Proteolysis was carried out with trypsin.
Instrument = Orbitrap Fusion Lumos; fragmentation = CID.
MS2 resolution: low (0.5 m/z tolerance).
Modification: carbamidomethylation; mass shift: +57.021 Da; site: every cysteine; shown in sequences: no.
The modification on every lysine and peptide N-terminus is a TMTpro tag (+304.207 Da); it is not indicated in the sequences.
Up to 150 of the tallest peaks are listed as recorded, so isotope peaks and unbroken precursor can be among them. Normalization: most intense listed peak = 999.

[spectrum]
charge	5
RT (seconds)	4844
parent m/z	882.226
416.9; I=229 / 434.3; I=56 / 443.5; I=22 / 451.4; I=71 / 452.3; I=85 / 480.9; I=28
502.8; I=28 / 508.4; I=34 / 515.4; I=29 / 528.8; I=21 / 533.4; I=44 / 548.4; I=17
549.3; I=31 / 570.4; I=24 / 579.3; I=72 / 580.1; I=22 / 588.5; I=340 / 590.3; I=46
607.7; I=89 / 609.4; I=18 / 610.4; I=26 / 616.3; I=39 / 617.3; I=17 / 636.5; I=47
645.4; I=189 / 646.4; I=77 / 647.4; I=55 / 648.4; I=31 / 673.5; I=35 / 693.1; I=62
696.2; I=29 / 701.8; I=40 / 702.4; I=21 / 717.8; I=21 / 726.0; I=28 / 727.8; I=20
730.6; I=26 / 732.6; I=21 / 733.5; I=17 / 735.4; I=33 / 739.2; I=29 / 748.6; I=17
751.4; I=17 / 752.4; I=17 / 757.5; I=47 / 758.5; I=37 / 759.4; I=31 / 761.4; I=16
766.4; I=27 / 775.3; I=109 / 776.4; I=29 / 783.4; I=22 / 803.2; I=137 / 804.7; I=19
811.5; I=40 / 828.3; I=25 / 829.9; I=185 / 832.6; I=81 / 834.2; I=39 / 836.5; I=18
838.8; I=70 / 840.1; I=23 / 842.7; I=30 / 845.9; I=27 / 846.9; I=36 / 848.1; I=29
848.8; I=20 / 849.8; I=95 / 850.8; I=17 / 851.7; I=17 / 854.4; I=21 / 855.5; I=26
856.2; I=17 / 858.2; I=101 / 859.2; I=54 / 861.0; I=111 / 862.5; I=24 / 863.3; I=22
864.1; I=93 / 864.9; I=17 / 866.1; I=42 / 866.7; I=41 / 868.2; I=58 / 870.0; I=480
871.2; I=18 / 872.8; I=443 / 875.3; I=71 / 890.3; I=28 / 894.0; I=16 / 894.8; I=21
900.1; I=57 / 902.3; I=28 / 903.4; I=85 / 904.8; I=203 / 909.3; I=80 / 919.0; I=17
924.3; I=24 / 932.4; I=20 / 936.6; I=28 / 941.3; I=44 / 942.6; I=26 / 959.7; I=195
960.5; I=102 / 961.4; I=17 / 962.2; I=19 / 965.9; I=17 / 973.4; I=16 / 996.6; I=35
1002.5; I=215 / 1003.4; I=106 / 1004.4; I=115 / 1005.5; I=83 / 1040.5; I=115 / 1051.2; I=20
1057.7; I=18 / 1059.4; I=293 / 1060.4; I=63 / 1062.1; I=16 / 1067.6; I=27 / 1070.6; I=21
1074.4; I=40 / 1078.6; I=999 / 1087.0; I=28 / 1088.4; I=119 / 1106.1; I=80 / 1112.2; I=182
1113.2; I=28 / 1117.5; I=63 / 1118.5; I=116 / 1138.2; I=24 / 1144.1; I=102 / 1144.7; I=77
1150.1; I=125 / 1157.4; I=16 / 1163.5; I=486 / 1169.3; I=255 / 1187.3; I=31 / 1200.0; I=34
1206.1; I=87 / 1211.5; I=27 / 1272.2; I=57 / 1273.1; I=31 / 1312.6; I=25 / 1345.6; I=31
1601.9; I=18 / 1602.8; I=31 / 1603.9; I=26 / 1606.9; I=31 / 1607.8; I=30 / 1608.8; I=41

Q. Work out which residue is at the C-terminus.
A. The residue is arginine (R).

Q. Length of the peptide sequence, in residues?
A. Residues: 40.

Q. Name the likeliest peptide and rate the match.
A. {"EVGGQGAGNTGGLEPVHPASLPDSSLATSAPLCCTLCHER": "99%"}

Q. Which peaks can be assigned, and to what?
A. 416.9 (b6(2+)); 434.3 (b1); 452.3 (b7(2+)); 515.4 (b2-H2O); 533.4 (b2); 588.5 (b10(2+)); 590.3 (b3); 645.4 (b12(2+)); 775.3 (b5); 776.4 (b5 iso1); 803.2 (y13(2+)); 832.6 (b6); 903.4 (b7); 959.7 (y26(3+)); 1002.5 (y27(3+)); 1040.5 (y28(3+)); 1059.4 (y29(3+)); 1078.6 (y30(3+)); 1088.4 (y19(2+)); 1112.2 (y31(3+)); 1118.5 (y8-NH3); 1150.1 (y32(3+)); 1169.3 (y33(3+)); 1345.6 (y10)

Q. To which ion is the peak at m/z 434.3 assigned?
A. The signal at m/z 434.3 is annotated b1: the first residue (E), charge 1+.

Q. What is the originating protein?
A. Interferon regulatory factor 2-binding protein 2 (IRF2BP2, Q7Z5L9), residues 473 to 512.